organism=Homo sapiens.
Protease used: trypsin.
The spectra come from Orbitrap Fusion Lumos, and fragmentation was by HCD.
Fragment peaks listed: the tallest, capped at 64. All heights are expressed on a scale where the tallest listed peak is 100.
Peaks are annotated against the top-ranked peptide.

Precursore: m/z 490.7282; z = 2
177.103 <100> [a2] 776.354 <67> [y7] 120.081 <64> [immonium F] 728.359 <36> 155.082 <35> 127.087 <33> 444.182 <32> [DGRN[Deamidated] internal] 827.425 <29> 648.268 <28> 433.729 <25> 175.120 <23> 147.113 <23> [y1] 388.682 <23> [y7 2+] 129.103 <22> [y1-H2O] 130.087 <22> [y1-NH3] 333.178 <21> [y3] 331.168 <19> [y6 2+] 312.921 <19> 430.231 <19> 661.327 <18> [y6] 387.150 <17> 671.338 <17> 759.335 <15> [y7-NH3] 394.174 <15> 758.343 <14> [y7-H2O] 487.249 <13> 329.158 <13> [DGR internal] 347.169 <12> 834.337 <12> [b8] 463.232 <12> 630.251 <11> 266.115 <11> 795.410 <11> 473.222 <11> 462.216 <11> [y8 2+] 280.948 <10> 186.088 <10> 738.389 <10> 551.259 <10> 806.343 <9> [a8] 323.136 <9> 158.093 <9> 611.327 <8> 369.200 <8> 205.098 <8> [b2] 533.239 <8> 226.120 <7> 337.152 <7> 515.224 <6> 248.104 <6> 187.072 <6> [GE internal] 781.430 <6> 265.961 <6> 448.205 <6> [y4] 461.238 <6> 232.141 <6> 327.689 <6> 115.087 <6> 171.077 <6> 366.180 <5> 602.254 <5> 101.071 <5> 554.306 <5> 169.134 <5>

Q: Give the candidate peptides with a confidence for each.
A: GFDGRN[Deamidated]GEK
Confidence: 0.99
Alternatives: none in contention

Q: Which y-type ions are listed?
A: y1, y3, y4, y6, y7 and y8.

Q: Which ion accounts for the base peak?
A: Ion a2 is the peak at m/z 177.103: the first 2 residues (GF), charge 1+, minus CO.